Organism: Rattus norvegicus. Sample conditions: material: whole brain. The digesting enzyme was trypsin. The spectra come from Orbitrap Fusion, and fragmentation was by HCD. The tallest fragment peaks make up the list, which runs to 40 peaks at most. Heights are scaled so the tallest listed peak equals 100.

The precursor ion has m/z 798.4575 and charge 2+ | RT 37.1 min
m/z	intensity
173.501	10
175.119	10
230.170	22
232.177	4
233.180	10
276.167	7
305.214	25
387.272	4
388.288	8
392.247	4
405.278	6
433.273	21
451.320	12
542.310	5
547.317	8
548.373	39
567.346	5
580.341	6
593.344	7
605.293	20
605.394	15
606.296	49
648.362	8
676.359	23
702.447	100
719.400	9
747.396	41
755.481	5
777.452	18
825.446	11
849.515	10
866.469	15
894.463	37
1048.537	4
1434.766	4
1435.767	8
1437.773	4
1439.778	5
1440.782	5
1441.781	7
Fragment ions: y1 +K(tmtpro) at 451.32, y2 +P at 548.37, y3 +G at 605.39, y4 +P at 702.45, y5 +F at 849.52, b1 +(tmtpro)-Q at 433.27, b2 +N at 547.32, b3 +E at 676.36, b4 +A at 747.40, b5 +F at 894.46, b7 +PG at 1048.54, a1 at 405.28, a3 at 648.36, a4 at 719.40, a5 at 866.47, intact tag at 305.21
Possible peptides:
- (tmtpro)-QNEAFPGPK(tmtpro): 0.99
Elemental formula: C60[13C]14H116N14[15N]4O20; Theoretical neutral mass: 1594.8964 Da; Mass error: +2.5 ppm; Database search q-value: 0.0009; Protein: Autophagy related 2A (Atg2a, A0A8I6A310); Position in protein: 267-275; Protein's organism: Rattus norvegicus; Precursor neutral mass: 1594.900 Da